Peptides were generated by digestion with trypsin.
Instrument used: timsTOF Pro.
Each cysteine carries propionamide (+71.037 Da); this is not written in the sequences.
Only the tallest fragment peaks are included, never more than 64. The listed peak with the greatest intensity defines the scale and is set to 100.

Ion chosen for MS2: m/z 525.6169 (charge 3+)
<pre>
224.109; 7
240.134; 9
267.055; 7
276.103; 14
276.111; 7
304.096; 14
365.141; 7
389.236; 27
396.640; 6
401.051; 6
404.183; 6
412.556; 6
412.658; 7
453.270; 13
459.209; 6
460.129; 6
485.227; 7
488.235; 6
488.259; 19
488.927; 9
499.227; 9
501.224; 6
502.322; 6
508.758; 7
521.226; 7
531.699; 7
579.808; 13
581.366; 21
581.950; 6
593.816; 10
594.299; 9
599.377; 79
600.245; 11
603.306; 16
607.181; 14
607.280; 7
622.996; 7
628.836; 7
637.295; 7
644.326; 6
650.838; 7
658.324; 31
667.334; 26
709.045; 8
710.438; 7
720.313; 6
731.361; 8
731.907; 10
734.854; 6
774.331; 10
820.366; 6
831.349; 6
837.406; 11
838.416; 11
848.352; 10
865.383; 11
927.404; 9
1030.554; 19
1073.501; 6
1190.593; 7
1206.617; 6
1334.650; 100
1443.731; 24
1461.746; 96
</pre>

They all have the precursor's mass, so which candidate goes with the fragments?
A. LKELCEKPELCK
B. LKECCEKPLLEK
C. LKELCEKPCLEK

B, i.e. LKECCEKPLLEK. How many b and y ions does each candidate match? 3 for A, 9 for B and 4 for C.

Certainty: very high
Explained peaks:
389.236: y3
502.322: y4
599.377: y5
1030.554: y8
667.334: y10^2
1461.746: y11
731.361: y11^2
848.352: b6
1073.501: b8
581.366: y5-H2O
710.438: y6-NH3
594.299: y9-NH3^2
658.324: y10-H2O^2
1443.731: y11-H2O
831.349: b6-NH3
820.366: a6
304.096: int. EC
453.270: int. PLLE
607.181: int. ECCE